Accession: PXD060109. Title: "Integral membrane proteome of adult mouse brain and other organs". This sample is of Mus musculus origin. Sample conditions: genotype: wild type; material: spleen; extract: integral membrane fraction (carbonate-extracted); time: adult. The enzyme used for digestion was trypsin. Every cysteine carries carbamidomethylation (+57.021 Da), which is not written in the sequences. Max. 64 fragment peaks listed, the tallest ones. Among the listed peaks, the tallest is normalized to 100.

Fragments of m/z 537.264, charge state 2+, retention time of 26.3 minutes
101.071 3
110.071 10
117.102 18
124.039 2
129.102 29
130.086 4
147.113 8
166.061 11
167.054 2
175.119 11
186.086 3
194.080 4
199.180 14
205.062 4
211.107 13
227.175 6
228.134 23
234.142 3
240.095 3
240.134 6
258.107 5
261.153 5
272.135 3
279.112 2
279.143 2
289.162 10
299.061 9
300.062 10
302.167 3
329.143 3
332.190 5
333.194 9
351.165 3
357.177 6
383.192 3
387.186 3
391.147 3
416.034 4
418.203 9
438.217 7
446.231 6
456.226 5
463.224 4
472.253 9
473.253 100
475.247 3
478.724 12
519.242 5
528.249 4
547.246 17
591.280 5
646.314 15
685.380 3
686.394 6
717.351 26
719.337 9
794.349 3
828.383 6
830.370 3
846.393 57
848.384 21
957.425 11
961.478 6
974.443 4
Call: VQEAVEENR, 99%
Mods: none
Chemical formula: C43H72N14O18
Bonds covered: 7 of 8
Protein's organism: Mus musculus
Measured neutral mass: 1072.513 Da
Interpreted peaks: y1 = 175.12, y2 = 289.16, y3 = 418.20, y4 = 547.25, y5 = 646.31, y6 = 717.35, y7 = 846.39, b2 = 228.13, b3 = 357.18, y2-NH3 = 272.14, y7-H2O = 828.38, y8-NH3 = 957.43, y8-H2O^2 = 478.72, b2-NH3 = 211.11, int QEA = 329.14, immonium Q = 101.07